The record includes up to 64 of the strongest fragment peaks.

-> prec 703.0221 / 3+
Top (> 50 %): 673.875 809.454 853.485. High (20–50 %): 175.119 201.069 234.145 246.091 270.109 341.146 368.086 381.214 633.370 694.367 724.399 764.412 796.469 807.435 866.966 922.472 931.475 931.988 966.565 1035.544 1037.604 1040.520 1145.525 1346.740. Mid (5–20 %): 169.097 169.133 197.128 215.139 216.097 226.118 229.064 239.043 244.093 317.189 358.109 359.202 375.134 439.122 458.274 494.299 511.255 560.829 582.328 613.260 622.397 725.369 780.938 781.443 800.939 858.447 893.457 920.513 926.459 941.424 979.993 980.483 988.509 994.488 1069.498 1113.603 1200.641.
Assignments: 234.15 [y2 +SK], 381.21 [y3 +F], 494.30 [y4 +I], 622.40 [y5 +K], 560.83 [y9++], 1346.74 [y11 +PE], 673.88 [y11++], 724.40 [y12++ +T], 780.94 [y13++ +L], 809.45 [y14++ +G], 866.97 [y15++ +D], 988.51 [y17++ +NE], 246.09 [b2 +MN], 375.13 [b3 +E], 800.94 [y14-NH3++], 858.45 [y15-NH3++], 979.99 [y17-NH3++], 229.06 [b2-NH3], 358.11 [b3-NH3], 781.44 [y13++ iso1]
Candidate: MNEDGLTPEQRVDKIFSK
Conf.: 99%
PTMs: none | Molecular formula: C90H147N25O31S | Calculated mass: 2106.0416 Da | Bond coverage: 12 of 17 | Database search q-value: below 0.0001 | Source protein: Visinin-like protein 1 (Vsnl1, P62761) | Precursor neutral mass: 2106.044 Da | Order taken from the database: P8-E9, Q10-D13, S17-K18

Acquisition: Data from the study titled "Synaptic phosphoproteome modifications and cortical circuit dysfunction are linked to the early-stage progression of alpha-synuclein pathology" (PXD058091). The sample analysed here came from Mus musculus. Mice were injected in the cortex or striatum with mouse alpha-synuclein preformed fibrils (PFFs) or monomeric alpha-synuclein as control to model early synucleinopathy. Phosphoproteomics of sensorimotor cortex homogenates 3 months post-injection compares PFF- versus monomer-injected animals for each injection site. Recorded for this sample: strain: C57; material: sensorimotor cortex homogenate; treatment: alpha-synuclein preformed fibrils; time: 3 months post-injection; extract: phosphopeptide enrichment (PolyMAC). Digest: trypsin. These are HCD spectra acquired on Orbitrap Fusion Lumos.